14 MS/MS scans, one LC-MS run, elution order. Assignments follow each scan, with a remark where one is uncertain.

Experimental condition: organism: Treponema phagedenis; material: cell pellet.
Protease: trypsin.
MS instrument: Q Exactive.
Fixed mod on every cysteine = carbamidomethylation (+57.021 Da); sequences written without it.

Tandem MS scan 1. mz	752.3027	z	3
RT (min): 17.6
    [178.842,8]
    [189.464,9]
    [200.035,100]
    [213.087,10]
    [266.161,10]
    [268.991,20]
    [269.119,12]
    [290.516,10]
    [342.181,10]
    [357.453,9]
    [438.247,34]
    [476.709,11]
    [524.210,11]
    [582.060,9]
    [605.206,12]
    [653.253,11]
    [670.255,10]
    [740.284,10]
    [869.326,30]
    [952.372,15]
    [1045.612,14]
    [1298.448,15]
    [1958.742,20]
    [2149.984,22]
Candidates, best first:
#1 HQEEESETEEDEEDTPGHK, 0.90
Peak labels: 266.161 y2-H2O, 438.247 y4, 524.210 b4, 653.253 b5, 740.284 b6, 869.326 b7, 952.372 b8-H2O

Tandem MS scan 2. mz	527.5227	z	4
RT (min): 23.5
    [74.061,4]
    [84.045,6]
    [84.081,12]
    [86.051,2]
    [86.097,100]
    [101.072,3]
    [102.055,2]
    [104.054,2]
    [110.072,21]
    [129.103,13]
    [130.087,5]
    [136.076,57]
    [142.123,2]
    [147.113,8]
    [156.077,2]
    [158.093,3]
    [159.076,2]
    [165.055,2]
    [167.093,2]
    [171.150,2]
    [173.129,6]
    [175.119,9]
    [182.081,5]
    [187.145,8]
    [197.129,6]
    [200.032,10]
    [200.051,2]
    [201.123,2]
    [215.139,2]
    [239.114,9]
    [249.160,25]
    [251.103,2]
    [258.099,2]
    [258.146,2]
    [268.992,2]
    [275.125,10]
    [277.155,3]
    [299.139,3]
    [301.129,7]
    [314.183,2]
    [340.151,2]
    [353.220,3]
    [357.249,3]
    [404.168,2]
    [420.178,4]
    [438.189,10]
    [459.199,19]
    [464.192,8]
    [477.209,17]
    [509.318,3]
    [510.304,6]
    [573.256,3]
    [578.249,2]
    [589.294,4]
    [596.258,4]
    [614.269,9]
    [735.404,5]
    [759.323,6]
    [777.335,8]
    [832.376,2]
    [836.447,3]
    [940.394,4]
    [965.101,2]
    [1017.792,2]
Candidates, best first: unknown

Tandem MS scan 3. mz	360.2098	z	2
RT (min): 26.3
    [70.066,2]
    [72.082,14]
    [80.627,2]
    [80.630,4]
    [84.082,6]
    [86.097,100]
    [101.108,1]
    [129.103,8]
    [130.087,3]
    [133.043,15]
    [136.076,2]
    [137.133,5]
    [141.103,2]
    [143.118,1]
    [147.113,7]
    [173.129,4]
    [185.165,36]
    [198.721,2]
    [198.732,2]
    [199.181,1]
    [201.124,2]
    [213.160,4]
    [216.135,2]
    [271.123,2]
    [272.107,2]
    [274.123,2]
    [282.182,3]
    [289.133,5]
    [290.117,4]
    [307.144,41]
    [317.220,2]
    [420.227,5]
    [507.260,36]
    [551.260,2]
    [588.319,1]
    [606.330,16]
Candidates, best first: none found

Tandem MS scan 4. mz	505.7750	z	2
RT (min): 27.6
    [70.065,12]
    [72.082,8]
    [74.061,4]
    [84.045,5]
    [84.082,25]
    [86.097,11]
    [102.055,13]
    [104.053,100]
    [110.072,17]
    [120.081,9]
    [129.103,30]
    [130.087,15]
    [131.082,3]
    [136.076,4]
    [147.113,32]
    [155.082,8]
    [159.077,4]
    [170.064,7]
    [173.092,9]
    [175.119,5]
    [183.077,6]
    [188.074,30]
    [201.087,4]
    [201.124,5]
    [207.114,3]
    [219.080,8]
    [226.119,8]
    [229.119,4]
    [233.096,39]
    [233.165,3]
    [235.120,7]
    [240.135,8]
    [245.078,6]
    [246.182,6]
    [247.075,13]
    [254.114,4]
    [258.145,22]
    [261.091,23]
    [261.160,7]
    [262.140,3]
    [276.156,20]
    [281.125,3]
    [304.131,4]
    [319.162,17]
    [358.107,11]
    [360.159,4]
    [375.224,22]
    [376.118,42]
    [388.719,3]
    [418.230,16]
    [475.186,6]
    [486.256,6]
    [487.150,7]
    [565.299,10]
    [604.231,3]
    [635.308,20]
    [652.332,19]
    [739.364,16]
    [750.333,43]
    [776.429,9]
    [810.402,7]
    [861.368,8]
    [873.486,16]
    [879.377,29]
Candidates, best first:
#1 HPPQIFGSK, 0.35
Peak labels: 70.065 immonium P, 84.045 immonium Q-NH3, 84.082 immonium K-NH3, 86.097 immonium L/I, 110.072 immonium H, 120.081 immonium F, 129.103 y1-H2O, 130.087 y1-NH3, 147.113 y1, 235.120 b2, 388.719 y7++, 776.429 y7, 873.486 y8
Probably mixed in: MEDMEVEK (2+, m/z 505.71): 261.091 b2, 276.156 y2, 375.224 y3, 376.118 b3, 635.308 y5, 750.333 y6, 879.377 y7

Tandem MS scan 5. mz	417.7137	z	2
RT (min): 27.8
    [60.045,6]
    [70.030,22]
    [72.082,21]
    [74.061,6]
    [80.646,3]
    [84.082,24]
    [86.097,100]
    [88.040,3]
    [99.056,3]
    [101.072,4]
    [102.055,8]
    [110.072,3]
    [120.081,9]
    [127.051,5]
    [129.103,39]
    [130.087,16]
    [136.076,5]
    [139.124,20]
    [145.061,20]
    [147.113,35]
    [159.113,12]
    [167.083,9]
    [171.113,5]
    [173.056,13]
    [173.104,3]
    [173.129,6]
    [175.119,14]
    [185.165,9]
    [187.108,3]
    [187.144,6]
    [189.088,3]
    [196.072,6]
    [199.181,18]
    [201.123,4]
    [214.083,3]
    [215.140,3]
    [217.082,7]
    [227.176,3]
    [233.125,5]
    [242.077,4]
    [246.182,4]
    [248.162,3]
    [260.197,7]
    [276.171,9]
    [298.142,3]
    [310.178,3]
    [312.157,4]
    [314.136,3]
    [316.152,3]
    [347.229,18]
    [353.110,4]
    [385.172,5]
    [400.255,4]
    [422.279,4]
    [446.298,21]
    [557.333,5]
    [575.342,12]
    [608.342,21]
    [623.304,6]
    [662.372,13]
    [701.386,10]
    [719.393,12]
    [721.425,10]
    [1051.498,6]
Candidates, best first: unidentified

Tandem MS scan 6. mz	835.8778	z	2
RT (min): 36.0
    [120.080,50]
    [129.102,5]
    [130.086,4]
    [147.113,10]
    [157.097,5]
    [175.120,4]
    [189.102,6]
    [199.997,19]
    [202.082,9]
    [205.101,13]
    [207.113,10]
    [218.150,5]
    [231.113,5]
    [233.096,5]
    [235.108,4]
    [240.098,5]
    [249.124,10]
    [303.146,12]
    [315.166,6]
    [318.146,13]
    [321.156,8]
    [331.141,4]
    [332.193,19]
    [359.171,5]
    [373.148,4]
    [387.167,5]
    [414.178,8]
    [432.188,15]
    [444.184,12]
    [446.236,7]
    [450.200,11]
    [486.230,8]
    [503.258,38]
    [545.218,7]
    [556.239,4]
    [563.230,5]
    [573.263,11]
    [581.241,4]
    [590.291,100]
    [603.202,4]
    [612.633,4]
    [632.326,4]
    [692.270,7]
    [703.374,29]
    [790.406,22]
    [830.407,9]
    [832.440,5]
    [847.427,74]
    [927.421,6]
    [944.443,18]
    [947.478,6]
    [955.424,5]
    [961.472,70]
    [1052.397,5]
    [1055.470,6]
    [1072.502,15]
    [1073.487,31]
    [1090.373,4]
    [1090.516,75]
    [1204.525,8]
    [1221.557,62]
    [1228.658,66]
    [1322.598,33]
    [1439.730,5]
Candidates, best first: unassigned

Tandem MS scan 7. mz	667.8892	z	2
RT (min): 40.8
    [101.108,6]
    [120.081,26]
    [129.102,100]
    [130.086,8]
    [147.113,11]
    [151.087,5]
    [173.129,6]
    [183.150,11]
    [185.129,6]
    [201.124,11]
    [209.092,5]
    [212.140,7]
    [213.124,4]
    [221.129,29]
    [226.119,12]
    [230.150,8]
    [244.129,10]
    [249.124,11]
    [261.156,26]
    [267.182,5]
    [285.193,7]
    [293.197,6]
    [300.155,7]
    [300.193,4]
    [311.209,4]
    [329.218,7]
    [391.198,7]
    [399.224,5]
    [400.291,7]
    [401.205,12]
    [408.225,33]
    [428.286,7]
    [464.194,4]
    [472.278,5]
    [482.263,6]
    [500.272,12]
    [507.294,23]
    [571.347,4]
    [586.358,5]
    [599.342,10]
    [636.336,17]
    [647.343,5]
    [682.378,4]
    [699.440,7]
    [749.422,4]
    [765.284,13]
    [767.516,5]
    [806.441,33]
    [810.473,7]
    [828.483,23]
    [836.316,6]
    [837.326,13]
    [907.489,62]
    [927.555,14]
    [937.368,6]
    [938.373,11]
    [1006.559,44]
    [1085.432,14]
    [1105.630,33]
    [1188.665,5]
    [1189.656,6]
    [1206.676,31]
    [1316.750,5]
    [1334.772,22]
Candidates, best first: none found

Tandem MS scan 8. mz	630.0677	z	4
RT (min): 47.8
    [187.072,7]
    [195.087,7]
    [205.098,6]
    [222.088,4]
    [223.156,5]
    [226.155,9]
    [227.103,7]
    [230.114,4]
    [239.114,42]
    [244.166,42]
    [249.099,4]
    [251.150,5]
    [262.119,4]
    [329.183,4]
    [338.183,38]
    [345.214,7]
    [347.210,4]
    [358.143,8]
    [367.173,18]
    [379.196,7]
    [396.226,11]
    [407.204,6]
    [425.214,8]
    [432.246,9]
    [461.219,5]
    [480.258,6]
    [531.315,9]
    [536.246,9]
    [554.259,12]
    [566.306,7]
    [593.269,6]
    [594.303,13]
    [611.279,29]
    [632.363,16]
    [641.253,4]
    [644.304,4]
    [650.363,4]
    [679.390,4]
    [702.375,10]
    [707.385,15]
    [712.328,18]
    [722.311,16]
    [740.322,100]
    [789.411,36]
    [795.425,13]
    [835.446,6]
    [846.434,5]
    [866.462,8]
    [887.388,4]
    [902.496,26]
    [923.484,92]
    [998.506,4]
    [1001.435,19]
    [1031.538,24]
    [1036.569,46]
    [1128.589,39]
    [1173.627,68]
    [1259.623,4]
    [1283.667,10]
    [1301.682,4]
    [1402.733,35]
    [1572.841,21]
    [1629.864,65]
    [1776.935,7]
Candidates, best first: no confident match
Part of the spectrum fits: THVSEGEFGGITQHIGAYTVSTPK (4+, m/z 629.82): 239.114 b2, 244.166 y2, 338.183 b3, 345.214 y3, 425.214 b4, 432.246 y4, 531.315 y5, 554.259 b5, 611.279 b6, 632.363 y6, 740.322 b7, 795.425 y7, 866.462 y8, 887.388 b8, 923.484 y9, 1001.435 b10, 1036.569 y10, 1173.627 y11, 1301.682 y12, 1402.733 y13, 1572.841 y15, 1629.864 y16, 1776.935 y17

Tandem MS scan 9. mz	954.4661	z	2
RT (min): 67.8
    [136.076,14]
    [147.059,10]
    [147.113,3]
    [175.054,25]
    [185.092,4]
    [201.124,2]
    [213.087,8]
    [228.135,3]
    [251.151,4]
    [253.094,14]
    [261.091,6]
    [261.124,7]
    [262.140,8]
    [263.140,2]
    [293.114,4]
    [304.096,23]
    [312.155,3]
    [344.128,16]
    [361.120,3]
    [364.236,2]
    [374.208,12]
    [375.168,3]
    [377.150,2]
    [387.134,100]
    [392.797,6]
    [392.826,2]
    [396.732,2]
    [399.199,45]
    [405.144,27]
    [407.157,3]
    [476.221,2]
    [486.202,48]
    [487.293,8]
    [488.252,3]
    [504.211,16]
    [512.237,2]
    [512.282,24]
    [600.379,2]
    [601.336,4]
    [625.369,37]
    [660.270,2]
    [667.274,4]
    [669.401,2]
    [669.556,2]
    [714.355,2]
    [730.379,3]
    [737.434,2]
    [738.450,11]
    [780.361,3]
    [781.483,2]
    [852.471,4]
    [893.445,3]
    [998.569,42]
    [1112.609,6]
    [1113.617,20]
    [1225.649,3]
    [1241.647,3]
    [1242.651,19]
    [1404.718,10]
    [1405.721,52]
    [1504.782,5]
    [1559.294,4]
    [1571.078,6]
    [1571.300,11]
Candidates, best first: not identified

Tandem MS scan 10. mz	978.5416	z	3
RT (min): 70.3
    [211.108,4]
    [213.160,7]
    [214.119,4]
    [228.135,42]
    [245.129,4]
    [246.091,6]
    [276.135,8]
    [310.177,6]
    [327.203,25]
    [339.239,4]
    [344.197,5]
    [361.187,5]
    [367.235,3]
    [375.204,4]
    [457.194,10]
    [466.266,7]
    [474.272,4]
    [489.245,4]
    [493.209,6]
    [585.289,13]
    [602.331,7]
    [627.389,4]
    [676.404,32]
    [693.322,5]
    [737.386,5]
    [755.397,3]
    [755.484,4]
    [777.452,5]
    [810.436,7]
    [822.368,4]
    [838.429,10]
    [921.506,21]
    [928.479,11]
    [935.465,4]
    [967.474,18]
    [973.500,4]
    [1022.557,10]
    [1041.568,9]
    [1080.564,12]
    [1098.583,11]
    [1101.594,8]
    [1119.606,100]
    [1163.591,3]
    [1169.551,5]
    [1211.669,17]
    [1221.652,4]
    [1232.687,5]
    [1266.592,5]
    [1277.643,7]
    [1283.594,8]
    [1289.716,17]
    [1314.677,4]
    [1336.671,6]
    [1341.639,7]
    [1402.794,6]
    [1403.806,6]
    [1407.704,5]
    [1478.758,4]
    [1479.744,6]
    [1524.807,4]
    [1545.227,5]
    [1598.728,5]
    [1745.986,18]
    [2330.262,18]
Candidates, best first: none found
Part of the spectrum fits: INVFQPTEEKPFVLGLPTGSTPLGVYK (3+, m/z 977.87): 228.135 b2, 310.177 y2, 327.203 b3, 466.266 y4, 474.272 b4, 602.331 b5, 676.404 y6, 777.452 y7, 921.506 y9, 1022.557 y10, 1119.606 y11, 1232.687 y12, 1289.716 y13, 1402.794 y14, 1745.986 y17, 2330.262 y22

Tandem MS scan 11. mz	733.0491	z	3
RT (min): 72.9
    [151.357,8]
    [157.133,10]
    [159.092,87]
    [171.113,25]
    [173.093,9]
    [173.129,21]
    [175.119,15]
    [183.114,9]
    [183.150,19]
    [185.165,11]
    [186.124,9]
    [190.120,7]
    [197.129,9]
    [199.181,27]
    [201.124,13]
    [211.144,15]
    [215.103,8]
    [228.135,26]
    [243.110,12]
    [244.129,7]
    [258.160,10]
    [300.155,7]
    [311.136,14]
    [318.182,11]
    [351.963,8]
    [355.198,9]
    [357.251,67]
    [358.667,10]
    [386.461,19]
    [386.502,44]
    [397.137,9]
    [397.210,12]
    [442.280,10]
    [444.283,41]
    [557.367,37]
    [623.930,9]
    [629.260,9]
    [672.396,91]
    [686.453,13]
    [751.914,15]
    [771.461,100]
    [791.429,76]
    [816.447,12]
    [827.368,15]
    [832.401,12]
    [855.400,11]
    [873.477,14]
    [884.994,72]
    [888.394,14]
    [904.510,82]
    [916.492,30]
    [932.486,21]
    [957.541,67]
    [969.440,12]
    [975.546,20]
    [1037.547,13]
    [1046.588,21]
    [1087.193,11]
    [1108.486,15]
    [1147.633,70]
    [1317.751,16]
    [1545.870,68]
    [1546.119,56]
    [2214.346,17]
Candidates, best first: unknown

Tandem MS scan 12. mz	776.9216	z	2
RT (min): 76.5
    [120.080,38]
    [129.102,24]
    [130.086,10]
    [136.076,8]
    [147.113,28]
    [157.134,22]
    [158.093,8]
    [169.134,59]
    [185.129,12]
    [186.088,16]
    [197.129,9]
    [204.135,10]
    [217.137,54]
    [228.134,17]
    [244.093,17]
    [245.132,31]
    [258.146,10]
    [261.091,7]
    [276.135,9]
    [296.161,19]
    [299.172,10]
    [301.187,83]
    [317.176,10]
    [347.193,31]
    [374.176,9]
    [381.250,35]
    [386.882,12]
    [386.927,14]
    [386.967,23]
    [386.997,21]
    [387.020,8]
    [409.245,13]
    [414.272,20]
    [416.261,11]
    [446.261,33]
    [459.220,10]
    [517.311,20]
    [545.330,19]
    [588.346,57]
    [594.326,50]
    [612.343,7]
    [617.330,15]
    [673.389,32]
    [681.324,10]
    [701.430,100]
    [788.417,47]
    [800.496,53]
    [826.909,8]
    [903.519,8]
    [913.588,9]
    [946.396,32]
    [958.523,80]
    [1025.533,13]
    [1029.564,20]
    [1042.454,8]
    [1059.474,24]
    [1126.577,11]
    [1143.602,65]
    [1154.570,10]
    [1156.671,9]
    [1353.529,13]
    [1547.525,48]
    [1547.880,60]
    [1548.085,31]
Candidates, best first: unidentified

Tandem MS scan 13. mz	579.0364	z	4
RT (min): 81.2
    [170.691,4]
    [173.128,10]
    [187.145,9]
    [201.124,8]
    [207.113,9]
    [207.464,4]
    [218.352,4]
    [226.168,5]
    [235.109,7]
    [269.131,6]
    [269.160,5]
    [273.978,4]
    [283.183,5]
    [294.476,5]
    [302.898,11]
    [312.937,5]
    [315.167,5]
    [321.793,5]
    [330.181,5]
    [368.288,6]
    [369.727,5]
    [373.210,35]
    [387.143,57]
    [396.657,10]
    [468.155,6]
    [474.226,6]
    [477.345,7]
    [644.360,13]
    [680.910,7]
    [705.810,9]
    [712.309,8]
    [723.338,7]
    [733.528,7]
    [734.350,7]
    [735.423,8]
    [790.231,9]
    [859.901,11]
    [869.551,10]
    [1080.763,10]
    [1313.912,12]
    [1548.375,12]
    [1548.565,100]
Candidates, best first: unknown

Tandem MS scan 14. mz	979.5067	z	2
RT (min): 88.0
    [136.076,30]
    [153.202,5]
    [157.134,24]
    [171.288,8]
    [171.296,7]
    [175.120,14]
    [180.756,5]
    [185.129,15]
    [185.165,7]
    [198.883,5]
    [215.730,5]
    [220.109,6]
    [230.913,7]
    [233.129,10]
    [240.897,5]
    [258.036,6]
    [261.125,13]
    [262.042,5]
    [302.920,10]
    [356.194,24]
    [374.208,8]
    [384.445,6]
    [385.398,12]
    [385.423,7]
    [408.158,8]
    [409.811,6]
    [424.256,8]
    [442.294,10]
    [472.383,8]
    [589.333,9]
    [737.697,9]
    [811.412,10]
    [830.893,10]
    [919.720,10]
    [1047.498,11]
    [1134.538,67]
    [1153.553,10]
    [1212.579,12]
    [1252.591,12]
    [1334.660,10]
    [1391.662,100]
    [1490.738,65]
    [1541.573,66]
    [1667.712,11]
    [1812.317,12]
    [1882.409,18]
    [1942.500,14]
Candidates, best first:
#1 LM[+15.9949]IKSFDVGNMEVRFR, 0.70
Peak labels: 175.120 y1, 233.129 a2, 261.125 b2, 356.194 b3-H2O, 374.208 b3, 589.333 b5, 1252.591 b11